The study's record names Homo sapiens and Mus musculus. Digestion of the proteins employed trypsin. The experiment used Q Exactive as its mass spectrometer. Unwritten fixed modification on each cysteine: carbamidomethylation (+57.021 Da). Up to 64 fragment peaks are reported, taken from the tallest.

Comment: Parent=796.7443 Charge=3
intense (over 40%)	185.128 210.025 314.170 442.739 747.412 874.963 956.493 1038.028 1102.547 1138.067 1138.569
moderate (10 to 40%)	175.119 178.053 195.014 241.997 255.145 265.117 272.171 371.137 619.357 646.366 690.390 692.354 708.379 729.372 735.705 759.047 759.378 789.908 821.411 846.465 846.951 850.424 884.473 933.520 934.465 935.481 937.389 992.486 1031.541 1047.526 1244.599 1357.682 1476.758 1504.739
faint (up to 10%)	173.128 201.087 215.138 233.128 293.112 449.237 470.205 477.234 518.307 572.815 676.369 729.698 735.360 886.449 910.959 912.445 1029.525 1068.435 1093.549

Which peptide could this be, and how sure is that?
{"LAEYYGLYRDLFHGATFVPR": "99%"}

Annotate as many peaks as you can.
- y16++, 956.493
- y7, 747.412
- y15++, 874.963
- b2, 185.128
- y19++ M+1, 1138.569
- y17++, 1038.028
- y18++, 1102.547
- b3, 314.170
- y19++, 1138.067
- y8++, 442.739
- b12, 1504.739
- y8, 884.473
- y19+++ M+1, 759.378
- y6, 690.390
- y1, 175.119
- y5, 619.357
- y2, 272.171
- b10, 1244.599
- y13++, 789.908
- y2-NH3, 255.145
- y9, 1031.541
- b11, 1357.682
- y19+++, 759.047
- y12++, 708.379
- a12, 1476.758
- internal-EY-CO, 265.117
- b13++, 821.411
- y17+++, 692.354
- y18-H2O++, 1093.549
- internal-AE, 201.087
- a4, 449.237
- internal-EY, 293.112
- b4, 477.234
- y4, 518.307
- y10++, 572.815